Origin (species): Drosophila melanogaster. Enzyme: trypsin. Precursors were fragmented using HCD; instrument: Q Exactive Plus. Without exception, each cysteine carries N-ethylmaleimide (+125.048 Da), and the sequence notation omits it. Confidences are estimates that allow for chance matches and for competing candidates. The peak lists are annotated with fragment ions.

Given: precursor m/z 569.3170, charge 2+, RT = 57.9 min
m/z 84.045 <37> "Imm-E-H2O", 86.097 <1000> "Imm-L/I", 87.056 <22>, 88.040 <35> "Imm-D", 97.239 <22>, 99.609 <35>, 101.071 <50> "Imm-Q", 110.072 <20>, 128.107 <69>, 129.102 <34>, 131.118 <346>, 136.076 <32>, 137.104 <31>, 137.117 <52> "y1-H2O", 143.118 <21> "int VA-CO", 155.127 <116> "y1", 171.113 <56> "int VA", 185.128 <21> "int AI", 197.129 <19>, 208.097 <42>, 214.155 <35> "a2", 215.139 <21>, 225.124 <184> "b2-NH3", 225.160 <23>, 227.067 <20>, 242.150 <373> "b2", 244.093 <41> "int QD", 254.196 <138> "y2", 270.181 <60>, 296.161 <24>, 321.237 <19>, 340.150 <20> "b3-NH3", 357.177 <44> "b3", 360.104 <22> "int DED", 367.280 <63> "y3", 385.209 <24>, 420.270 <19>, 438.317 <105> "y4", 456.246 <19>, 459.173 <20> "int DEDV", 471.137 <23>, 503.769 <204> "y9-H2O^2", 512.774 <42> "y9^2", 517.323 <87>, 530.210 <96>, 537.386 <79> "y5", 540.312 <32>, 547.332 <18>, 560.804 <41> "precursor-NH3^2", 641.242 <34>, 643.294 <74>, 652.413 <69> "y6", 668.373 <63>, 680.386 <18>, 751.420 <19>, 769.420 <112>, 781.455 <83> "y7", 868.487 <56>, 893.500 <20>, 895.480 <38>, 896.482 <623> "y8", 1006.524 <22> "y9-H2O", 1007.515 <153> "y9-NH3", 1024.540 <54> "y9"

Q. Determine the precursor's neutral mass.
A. Subtract 1.00728 from the m/z and multiply the result by 2: 1136.619 Da.

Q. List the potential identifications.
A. LQDEDVAIVK(+8) (almost certain, 99%)

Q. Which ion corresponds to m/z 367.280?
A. m/z 367.280 corresponds to y3, i.e. the last 3 residues (IVK), charge 1+.

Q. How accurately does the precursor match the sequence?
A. By calculation the m/z is 569.3157, which means an error of +2.3 ppm.

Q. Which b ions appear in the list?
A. b2 and b3.

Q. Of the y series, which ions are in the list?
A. y1, y2, y3, y4, y5, y6, y7, y8 and y9.